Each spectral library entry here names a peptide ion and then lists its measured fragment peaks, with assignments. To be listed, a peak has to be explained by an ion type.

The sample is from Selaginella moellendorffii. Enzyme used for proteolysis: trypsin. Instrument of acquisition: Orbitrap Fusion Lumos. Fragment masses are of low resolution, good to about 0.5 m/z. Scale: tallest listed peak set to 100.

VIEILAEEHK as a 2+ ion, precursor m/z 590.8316
- 969.78 <26> (y8 isotope)
- 968.74 <58> (y8)
- 840.62 <15> (y7 isotope)
- 839.66 <32> (y7)
- 727.51 <15> (y6 isotope)
- 726.57 <43> (y6)
- 614.55 <11> (y5 isotope)
- 613.48 <37> (y5)
- 581.71 <100> (p-H2O²⁺)
- 568.63 <28> (b5)
- 542.51 <21> (y4)
- 541.61 <20> (y9²⁺)
- 484.89 <25> (y8²⁺)
- 455.37 <20> (b4)
- 342.30 <18> (b3)
Conf.: very high, 98%